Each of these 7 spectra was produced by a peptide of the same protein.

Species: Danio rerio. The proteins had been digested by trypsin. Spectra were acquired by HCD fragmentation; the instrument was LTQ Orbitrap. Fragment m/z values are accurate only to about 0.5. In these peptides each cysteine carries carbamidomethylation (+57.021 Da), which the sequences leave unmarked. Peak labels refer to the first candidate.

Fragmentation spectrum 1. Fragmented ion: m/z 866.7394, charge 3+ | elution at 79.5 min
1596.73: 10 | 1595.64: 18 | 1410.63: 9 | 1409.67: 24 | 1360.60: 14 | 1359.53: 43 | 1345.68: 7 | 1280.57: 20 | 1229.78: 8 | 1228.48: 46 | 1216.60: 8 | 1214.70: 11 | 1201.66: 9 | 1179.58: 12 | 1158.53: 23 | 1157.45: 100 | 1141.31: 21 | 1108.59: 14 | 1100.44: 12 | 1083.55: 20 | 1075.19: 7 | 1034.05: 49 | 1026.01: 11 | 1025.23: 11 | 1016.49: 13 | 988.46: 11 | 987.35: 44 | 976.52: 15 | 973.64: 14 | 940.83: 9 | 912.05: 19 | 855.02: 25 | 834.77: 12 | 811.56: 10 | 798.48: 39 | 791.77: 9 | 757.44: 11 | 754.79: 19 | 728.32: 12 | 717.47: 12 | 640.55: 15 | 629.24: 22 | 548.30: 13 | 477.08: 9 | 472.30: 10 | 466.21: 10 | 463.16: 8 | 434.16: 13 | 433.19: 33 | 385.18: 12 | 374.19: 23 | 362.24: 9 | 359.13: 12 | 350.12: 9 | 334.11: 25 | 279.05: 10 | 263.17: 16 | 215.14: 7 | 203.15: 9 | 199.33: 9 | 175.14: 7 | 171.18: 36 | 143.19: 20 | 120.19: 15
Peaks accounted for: y_4 = 466.21, y_5 = 629.24, y_6 = 728.32, y_9 = 1108.59, y_10 = 1179.58, y_11 = 1280.57, y_12 = 1409.67, y_13^2+ = 754.79, y_14 = 1595.64, y_14^2+ = 798.48, y_15^2+ = 855.02, y_16^2+ = 912.05, y_18^2+ = 1034.05, y_19^2+ = 1083.55, y_20^2+ = 1141.31, y_21^2+ = 1214.70, b_2 = 171.18, b_4 = 433.19, y_19-NH3^2+ = 1075.19, a_2 = 143.19, immonium F = 120.19, b_4 isotope = 434.16, y_12 isotope = 1410.63, y_14 isotope = 1596.73
Ranked matches:
* VAFDVDENLSVETANEHVYATM(ox)K, very strong, 99%

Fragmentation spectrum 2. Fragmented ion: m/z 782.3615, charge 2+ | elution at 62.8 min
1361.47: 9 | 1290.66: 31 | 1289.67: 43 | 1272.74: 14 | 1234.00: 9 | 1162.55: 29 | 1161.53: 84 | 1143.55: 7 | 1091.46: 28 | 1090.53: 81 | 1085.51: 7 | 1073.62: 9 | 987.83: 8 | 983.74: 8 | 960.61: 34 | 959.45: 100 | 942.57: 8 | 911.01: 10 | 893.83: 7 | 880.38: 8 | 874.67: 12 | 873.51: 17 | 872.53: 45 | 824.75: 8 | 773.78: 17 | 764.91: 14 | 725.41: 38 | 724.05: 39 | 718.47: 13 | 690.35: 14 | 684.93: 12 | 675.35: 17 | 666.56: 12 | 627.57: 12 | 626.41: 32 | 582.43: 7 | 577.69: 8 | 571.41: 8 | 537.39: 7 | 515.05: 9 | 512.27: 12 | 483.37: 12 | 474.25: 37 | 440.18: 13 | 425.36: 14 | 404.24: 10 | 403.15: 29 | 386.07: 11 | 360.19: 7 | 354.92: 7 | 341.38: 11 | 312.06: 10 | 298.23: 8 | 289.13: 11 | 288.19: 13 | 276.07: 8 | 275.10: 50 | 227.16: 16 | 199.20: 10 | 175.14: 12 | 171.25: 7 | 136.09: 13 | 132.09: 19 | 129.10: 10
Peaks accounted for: y_1 = 175.14, y_2 = 288.19, y_3 = 425.36, y_4 = 512.27, y_5 = 626.41, y_6 = 725.41, y_7 = 872.53, y_8 = 959.45, y_9 = 1090.53, y_10 = 1161.53, y_11 = 1289.67, b_2 = 275.10, b_3 = 403.15, b_4 = 474.25, y_8-NH3 = 942.57, y_9-NH3 = 1073.62, y_10-H2O = 1143.55, b_3-NH3 = 386.07, b_3 isotope = 404.24, y_5 isotope = 627.57, y_7 isotope = 873.51, y_8 isotope = 960.61, y_9 isotope = 1091.46, y_10 isotope = 1162.55, y_11 isotope = 1290.66
Ranked matches:
* NCQAMSFVNSHLR, very strong, 99%

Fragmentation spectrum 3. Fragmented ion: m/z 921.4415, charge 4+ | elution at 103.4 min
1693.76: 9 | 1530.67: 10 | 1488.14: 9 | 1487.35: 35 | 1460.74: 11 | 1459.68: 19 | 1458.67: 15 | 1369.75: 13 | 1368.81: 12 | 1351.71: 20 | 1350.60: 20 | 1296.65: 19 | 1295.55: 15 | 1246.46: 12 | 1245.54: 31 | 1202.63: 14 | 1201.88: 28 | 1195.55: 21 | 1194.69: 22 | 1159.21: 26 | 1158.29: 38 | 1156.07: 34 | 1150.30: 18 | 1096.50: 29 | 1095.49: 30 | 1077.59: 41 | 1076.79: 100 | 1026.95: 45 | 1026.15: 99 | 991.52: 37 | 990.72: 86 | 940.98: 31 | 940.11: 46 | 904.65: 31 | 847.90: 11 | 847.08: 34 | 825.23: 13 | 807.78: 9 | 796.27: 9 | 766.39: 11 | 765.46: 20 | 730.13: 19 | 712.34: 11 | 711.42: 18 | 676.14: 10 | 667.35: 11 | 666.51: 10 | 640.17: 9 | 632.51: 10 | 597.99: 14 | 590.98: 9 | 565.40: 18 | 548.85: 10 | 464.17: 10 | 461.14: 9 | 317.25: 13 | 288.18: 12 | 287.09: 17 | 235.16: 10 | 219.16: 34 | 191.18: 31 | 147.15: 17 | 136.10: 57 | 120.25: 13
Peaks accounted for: y_1 = 147.15, y_3 = 317.25, y_4 = 464.17, y_5 = 565.40, y_7 = 765.46, y_11^2+ = 590.98, y_12 = 1295.55, y_13 = 1458.67, y_13^2+ = 730.13, y_15^2+ = 847.08, y_16^2+ = 904.65, y_17^2+ = 940.11, y_18^2+ = 990.72, y_19^2+ = 1026.15, y_20^2+ = 1076.79, y_21^2+ = 1158.29, y_22^2+ = 1201.88, y_23^2+ = 1245.54, b_2 = 219.16, b_4 = 461.14, b_6 = 711.42, b_10 = 1095.49, b_11^2+ = 597.99, b_13 = 1368.81, b_27^2+ = 1459.68, a_2 = 191.18, b_11 or b_22^2+ = 1194.69, immonium F = 120.25, immonium Y = 136.10, b_6 isotope = 712.34, y_7 isotope = 766.39, b_13 isotope = 1369.75
Ranked matches:
* FAIEIHPTGEVSSYTATADYAYDGKDDTVTFGLK, very strong, 99%

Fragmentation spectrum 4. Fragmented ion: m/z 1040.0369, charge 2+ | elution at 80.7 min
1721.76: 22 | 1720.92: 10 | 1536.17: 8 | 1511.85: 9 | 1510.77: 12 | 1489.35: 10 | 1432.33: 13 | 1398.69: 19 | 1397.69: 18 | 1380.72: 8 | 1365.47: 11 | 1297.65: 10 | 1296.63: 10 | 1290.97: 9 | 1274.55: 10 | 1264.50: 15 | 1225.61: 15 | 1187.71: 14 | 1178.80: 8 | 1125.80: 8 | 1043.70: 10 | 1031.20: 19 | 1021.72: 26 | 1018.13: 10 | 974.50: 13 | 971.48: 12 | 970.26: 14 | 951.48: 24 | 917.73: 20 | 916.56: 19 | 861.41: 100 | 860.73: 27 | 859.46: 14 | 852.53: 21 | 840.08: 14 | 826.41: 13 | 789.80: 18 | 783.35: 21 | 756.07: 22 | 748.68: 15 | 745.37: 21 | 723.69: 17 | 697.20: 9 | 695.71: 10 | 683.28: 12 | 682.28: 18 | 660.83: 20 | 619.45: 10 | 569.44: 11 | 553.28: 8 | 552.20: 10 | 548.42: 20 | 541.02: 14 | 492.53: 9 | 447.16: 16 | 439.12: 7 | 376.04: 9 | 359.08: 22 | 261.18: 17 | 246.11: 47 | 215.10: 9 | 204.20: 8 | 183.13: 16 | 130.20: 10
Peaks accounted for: y_2 = 261.18, y_3 = 376.04, y_4 = 447.16, y_5 = 548.42, y_11 = 1225.61, y_12 = 1296.63, y_13 = 1397.69, y_14 = 1510.77, y_14^2+ = 756.07, y_16 = 1720.92, y_16^2+ = 861.41, y_17^2+ = 917.73, y_18^2+ = 974.50, b_2 = 246.11, b_5 = 569.44, b_6 = 682.28, b_7 = 783.35, y_13-NH3 = 1380.72, b_4-NH3 = 439.12, b_5-NH3 = 552.20, b_9-NH3 = 951.48, a_8 = 826.41, a_11 = 1125.80, b_3 or y_3-NH3 = 359.08, p-H2O^2+ = 1031.20, y_12 isotope = 1297.65, y_13 isotope = 1398.69, y_14 isotope = 1511.85
Ranked matches:
* MNLPILTANANHQLTADNK, very strong, 99%

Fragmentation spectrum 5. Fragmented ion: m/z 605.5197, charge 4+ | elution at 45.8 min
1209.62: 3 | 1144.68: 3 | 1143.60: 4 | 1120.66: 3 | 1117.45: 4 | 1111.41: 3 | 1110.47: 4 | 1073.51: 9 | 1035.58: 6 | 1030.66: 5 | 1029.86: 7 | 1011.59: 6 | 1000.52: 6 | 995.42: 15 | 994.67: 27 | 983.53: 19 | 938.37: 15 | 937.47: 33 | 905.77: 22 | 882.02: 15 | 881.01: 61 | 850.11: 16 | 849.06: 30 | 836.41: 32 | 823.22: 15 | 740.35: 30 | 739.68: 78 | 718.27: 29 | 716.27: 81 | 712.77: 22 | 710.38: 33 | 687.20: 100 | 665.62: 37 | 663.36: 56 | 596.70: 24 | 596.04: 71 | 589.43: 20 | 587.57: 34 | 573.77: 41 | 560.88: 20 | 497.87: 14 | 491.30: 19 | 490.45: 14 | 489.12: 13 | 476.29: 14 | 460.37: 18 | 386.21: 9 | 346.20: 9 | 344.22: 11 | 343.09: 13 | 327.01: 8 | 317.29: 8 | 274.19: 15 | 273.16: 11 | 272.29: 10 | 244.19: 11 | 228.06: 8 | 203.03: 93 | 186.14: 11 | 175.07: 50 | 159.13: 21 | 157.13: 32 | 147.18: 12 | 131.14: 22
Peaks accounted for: y_1 = 175.07, y_4 = 476.29, y_5 = 589.43, y_7 = 836.41, y_8 = 983.53, y_9 = 1120.66, y_9^2+ = 560.88, y_14^2+ = 823.22, y_15^2+ = 881.01, y_15^3+ = 587.57, y_16^2+ = 937.47, y_17^2+ = 994.67, y_17^3+ = 663.36, y_18^2+ = 1029.86, y_18^3+ = 687.20, y_19^2+ = 1073.51, y_19^3+ = 716.27, y_20^3+ = 739.68, b_2 = 203.03, b_3 = 274.19, y_1-H2O = 157.13, b_4-H2O = 343.09
Ranked matches:
* SDASANLDEHTASHM(ox)CSLSLTR, very strong, 99%

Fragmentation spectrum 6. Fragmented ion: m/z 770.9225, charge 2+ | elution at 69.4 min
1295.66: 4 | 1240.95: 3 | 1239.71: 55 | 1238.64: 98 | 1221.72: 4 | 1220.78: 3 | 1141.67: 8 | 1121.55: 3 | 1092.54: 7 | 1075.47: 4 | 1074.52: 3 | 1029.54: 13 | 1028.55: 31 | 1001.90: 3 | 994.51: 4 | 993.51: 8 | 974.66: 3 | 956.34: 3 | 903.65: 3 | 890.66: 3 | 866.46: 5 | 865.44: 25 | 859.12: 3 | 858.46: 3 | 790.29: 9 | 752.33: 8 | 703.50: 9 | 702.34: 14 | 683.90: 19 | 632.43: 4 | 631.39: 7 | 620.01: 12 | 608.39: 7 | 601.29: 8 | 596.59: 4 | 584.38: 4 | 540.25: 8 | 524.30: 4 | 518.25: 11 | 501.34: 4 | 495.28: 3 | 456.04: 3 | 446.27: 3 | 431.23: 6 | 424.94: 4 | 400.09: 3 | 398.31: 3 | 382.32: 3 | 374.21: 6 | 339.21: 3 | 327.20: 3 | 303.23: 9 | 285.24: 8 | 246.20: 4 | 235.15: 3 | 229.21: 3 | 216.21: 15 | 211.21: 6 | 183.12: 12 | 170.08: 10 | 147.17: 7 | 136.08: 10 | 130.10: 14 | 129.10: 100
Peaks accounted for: y_2 = 246.20, y_4 = 431.23, y_5 = 518.25, y_6 = 631.39, y_7 = 702.34, y_8 = 865.44, y_9 = 1028.55, y_10 = 1141.67, y_11 = 1238.64, y_11^2+ = 620.01, y_12^2+ = 683.90, b_3 = 303.23, b_4 = 400.09, b_12 = 1295.66, y_1-H2O = 129.10, y_2-NH3 = 229.21, y_5-NH3 = 501.34, y_11-NH3 = 1221.72, b_3-H2O = 285.24, b_4-H2O = 382.32, b_5-H2O = 495.28, b_10-H2O = 1092.54, immonium Y = 136.08, y_8 isotope = 866.46, y_9 isotope = 1029.54, y_11 isotope = 1239.71
Ranked matches:
* SSKPIYYALSNAVK, very strong, 99%

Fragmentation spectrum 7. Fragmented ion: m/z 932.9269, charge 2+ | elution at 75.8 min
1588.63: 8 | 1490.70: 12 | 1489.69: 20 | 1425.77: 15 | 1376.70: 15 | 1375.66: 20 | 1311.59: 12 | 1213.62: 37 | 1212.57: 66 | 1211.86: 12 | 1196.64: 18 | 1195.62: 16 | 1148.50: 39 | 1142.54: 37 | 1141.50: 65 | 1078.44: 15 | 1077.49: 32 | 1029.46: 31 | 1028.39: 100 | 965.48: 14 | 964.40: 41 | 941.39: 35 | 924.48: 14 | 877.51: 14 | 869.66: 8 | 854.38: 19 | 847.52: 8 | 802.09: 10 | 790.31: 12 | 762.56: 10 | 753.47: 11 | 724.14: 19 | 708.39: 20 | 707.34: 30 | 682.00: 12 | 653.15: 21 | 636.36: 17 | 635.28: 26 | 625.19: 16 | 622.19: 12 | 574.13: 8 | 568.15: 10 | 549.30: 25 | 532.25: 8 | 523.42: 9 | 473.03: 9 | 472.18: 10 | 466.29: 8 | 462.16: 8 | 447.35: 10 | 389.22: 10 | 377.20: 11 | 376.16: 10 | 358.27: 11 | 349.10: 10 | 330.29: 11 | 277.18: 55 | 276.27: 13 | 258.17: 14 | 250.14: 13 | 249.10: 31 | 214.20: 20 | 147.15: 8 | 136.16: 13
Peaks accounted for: y_1 = 147.15, y_2 = 276.27, y_3 = 389.22, y_4 = 549.30, y_6 = 707.34, y_7 = 854.38, y_8 = 941.39, y_9 = 1028.39, y_10 = 1141.50, y_11 = 1212.57, y_12 = 1375.66, y_13 = 1489.69, y_14 = 1588.63, b_2 = 277.18, b_3 = 376.16, b_8 = 924.48, y_2-H2O = 258.17, y_4-NH3 = 532.25, y_11-NH3 = 1195.62, b_3-H2O = 358.27, b_4-H2O = 472.18, b_5-H2O = 635.28, a_2 = 249.10, a_4 or y_8-H2O^2+ = 462.16, immonium Y = 136.16, y_9 isotope = 1029.46, y_10 isotope = 1142.54, y_11 isotope = 1213.62, y_12 isotope = 1376.70, y_13 isotope = 1490.70
Ranked matches:
* EFVNYALSSM(ox)SACIEK, very strong, 99%

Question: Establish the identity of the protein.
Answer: Apolipoprotein Bb, tandem duplicate 1 isoform X1 (apobb.1, A0A8M2B7H0).